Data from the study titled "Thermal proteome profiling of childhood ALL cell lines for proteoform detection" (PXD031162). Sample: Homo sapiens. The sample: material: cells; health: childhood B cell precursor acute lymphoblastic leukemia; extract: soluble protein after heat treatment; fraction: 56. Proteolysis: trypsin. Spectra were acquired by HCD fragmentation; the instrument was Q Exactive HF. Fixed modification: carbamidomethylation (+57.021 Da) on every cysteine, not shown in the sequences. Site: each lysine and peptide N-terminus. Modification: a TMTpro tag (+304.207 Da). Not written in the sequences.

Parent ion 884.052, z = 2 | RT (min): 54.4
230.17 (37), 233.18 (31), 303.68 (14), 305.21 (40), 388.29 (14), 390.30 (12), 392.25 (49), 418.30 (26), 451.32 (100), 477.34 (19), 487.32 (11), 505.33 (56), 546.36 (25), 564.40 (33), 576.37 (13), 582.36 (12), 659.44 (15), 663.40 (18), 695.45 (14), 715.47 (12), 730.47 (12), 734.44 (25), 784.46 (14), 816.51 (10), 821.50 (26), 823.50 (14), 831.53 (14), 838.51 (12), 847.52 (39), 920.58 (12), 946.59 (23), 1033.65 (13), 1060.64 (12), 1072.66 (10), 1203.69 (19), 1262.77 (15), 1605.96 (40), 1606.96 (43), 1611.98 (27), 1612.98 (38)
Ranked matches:
* LQIATLLQMK	75%
* LQIATLQLMK	15%
Two adjacent residues could be the other way round.
Fragment matches, assuming the first: 305.21 = tag ion, 390.30 = a1, 418.30 = b1, 451.32 = y1, 546.36 = b2, 582.36 = y2, 659.44 = b3, 730.47 = b4, 823.50 = y4, 831.53 = b5